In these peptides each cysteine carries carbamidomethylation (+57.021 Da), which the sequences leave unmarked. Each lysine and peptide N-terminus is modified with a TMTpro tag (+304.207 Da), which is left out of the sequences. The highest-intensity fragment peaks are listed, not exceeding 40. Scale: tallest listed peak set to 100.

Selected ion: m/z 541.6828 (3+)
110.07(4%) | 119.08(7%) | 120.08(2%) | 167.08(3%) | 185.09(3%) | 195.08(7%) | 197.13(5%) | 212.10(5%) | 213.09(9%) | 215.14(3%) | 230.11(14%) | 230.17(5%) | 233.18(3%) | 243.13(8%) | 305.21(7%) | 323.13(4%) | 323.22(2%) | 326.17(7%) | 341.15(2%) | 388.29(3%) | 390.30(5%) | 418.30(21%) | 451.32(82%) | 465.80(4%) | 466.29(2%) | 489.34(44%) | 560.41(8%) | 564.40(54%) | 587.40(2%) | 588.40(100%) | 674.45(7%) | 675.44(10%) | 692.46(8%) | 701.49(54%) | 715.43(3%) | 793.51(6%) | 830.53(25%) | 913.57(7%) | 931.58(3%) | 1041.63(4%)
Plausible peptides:
- IAVLETQLK (prob. 0.99)
PTMs: only the fixed ones | Theoretical neutral mass: 1622.0264 Da | Mass error: +0.1 ppm | Intensity explained: 86% | Species: Python bivittatus | Observed mass: 1622.027 Da | Order not shown by the fragments: none
Assigned peaks:
588.40: b_3
451.32: y_1
701.49: b_4
564.40: y_2
489.34: b_2
830.53: b_5
418.30: b_1
230.11: int(TQ)
675.44: y_3-NH3
692.46: y_3
560.41: a_3
243.13: int(LE)
305.21: whole tag
674.45: y_3-H2O
913.57: b_6-H2O
793.51: y_4
212.10: int(TQ-H2O)
390.30: a_1
1041.63: b_7-H2O
931.58: b_6
215.14: int(LE-CO)

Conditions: Sample organism: Python bivittatus. The sample: material: heart ventricle tissue; mixed: pooled feeding timepoints (TMT multiplex). Digestion enzyme: trypsin. Spectra were acquired on Q Exactive HF-X. These are deconvoluted peaks, so an ion of higher charge, the precursor included, can appear at its 1+ m/z.